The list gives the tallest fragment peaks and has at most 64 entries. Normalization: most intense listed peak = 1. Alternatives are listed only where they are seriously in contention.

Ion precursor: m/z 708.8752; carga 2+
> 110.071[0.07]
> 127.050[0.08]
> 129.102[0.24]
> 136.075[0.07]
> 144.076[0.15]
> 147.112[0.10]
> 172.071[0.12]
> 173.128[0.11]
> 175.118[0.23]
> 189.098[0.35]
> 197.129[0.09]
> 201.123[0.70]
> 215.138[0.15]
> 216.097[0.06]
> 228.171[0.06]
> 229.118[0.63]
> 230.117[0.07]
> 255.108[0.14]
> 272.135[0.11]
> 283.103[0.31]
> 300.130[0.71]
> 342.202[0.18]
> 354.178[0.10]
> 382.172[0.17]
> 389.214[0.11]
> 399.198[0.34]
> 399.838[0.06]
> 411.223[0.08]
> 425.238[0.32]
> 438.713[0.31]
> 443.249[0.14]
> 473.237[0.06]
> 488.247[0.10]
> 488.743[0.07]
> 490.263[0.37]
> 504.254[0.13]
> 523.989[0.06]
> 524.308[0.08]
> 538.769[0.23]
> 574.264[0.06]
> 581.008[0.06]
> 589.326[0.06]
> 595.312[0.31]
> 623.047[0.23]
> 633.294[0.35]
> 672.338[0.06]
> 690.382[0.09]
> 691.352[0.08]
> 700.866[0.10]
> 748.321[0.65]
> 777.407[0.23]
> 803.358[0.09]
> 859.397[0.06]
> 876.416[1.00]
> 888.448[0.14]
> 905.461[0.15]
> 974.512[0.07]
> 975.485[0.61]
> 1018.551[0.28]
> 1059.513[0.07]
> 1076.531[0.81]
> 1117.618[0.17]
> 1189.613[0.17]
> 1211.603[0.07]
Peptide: [Carbamidomethyl]-NQVLQSTVTNQK
Chance of being right: 80%
Competing matches: something else (prob. 20%)
Identified fragments:
m/z 129.102: y1-H2O
m/z 144.076: a1
m/z 147.112: y1
m/z 172.071: b1
m/z 272.135: a2
m/z 283.103: b2-NH3
m/z 300.130: b2
m/z 382.172: b3-NH3
m/z 389.214: y3
m/z 399.198: b3
m/z 473.237: y4-NH3
m/z 490.263: y4
m/z 589.326: y5
m/z 690.382: y6
m/z 777.407: y7
m/z 888.448: y8-NH3
m/z 905.461: y8
m/z 1018.551: y9
m/z 1117.618: y10

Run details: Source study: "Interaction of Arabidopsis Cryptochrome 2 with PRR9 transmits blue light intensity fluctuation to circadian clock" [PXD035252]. Sampled organism(s): Arabidopsis thaliana. The study asks how blue light intensity reaches the Arabidopsis circadian clock, showing that CRY2 binds the clock protein PRR9 and limits its phosphorylation. Immunoprecipitation-mass spectrometry of PRR9-GFP from blue-light-exposed transgenic seedlings, in biological replicates, was used to map in vivo PRR9 phosphorylation sites. Experimental condition: genotype: PRR9:PRR9-GFP transgenic; material: seedlings; treatment: blue light 40 µmol m-2 s-1; time: 5 h blue light from ZT0 (ZT5); medium: MS medium with 3% sucrose; extract: GFP-Trap immunoprecipitation of PRR9-GFP, on-bead trypsin digest. The protease used was trypsin. The instrument in this experiment was Orbitrap Fusion Lumos; ions were fragmented by HCD.